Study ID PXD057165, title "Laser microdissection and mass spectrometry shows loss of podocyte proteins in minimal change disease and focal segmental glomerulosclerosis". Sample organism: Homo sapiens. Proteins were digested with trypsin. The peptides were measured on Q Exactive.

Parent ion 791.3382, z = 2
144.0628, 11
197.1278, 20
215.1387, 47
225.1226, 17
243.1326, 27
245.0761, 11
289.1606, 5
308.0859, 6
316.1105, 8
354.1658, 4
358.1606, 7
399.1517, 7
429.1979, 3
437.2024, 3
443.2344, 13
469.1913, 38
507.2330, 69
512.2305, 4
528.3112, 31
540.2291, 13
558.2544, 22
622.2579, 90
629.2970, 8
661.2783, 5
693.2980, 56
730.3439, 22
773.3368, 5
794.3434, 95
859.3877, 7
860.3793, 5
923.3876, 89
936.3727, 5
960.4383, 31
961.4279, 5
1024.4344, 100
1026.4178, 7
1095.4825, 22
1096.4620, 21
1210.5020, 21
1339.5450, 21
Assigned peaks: 289.1606 [y2], 507.2330 [y4], 622.2579 [y5], 693.2980 [y6], 794.3434 [y7], 923.3876 [y8], 1024.4344 [y9], 1095.4825 [y10], 1210.5020 [y11], 1339.5450 [y12], 243.1326 [b2], 443.2344 [y4-CH4SO], 629.2970 [y6-CH4SO], 730.3439 [y7-CH4SO], 859.3877 [y8-CH4SO], 960.4383 [y9-CH4SO], 661.2783 [y12-H2O++], 225.1226 [b2-H2O], 354.1658 [b3-H2O], 469.1913 [b4-H2O], 540.2291 [b5-H2O], 215.1387 [a2], 245.0761 [internal ED], 316.1105 [internal EDA], 358.1606 [internal LED], 429.1979 [internal LEDA]
Best candidate: ELEDATETADAM(+15.99)NR
How sure: 0.99
Modifications: oxidation on M12
Formula: C61H100N18O29S
Share of listed intensity explained: 85%
Neutral mass: 1580.662 Da